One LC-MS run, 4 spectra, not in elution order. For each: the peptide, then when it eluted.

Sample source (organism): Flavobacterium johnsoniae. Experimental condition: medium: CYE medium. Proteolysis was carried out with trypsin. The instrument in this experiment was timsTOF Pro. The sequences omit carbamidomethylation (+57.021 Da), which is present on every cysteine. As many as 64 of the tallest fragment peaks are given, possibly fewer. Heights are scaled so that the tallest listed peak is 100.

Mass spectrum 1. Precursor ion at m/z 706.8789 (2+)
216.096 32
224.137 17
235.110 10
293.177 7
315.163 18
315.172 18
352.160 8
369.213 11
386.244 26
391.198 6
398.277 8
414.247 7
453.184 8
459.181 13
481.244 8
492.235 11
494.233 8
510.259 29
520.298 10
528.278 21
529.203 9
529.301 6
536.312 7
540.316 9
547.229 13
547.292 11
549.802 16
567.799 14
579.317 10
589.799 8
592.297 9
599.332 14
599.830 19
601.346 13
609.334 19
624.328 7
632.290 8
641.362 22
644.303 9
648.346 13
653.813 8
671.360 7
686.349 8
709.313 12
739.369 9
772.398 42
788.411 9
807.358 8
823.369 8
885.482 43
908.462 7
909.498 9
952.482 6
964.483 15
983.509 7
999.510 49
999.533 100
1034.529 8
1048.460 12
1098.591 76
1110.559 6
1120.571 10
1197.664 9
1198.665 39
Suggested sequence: TNVVNIYGNYKK
Match confidence: secure, 99%
Also possible: none in contention
Annotation: b2 = 216.096 | b3 = 315.163 | int(NIY) = 391.198 | b5-H2O = 510.259 | b5 = 528.278 | y9²⁺ = 549.802 | y10²⁺ = 599.332 | y10²⁺+i = 599.830 | y5 = 609.334 | b6-NH3 = 624.328 | b6 = 641.362 | y6 = 772.398 | y7 = 885.482 | y8 = 999.533 | y9 = 1098.591 | y10 = 1197.664
Recorded at 40.8 min

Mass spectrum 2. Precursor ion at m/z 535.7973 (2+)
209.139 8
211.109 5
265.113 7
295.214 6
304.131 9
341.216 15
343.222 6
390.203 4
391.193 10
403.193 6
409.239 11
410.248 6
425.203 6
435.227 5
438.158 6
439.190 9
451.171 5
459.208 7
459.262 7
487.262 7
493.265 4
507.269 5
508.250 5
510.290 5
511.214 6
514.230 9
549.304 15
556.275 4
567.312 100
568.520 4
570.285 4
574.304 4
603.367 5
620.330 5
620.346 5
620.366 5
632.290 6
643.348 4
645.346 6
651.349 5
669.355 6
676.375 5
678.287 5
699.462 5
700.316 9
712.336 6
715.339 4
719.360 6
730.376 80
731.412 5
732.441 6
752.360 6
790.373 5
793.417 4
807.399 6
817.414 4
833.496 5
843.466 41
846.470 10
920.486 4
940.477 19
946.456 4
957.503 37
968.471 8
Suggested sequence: INLYGTYVK
Match confidence: secure, 99%
Also possible: none in contention
Annotation: b2-NH3 = 211.109 | b3 = 341.216 | y3 = 409.239 | y4-NH3 = 493.265 | y4 = 510.290 | y5-H2O = 549.304 | y5 = 567.312 | y6 = 730.376 | b7-H2O = 807.399 | y7 = 843.466 | y8-NH3 = 940.477 | y8 = 957.503
Recorded at 51.4 min

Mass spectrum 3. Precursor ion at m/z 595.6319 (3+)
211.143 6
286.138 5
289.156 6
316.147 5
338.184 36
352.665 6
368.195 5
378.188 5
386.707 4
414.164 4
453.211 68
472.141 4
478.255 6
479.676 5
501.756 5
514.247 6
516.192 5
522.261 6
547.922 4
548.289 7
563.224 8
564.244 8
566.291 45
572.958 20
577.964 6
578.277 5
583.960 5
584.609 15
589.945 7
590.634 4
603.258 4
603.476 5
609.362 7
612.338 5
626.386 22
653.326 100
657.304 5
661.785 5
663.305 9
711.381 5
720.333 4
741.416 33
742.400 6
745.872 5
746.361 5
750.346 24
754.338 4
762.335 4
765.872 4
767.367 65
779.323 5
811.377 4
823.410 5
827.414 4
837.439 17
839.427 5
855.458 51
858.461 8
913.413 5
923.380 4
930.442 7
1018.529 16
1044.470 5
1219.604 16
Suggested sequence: KVDLGLDNYNSLDYR
Match confidence: secure, 99%
Also possible: none in contention
Annotation: b2-NH3 = 211.143 | int(DLG) = 286.138 | y2 = 338.184 | y3 = 453.211 | y4-H2O = 548.289 | y4 = 566.291 | precursor-NH3³⁺ = 589.945 | b6-NH3 = 609.362 | b6 = 626.386 | y5 = 653.326 | b7 = 741.416 | y6-NH3 = 750.346 | y6 = 767.367 | b8-H2O = 837.439 | b8 = 855.458 | y7-NH3 = 913.413 | y7 = 930.442 | b9 = 1018.529 | y8 = 1044.470 | b11 = 1219.604
Recorded at 58.6 min

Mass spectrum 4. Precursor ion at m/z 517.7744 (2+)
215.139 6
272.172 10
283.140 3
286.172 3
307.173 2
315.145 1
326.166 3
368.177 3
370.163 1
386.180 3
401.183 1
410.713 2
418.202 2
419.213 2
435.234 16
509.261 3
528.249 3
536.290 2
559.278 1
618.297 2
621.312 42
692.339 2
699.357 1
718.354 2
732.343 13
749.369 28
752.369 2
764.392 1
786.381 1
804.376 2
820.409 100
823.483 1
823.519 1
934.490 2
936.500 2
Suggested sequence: TIAQWYPR
Match confidence: secure, 99%
Also possible: none in contention
Annotation: b2 = 215.139 | y2 = 272.172 | b3 = 286.172 | int(QW) = 315.145 | int(AQW) = 386.180 | y6²⁺ = 410.713 | y3-NH3 = 418.202 | y3 = 435.234 | precursor-NH3²⁺ = 509.261 | y4 = 621.312 | y5-NH3 = 732.343 | y5 = 749.369 | y6 = 820.409
Recorded at 74.8 min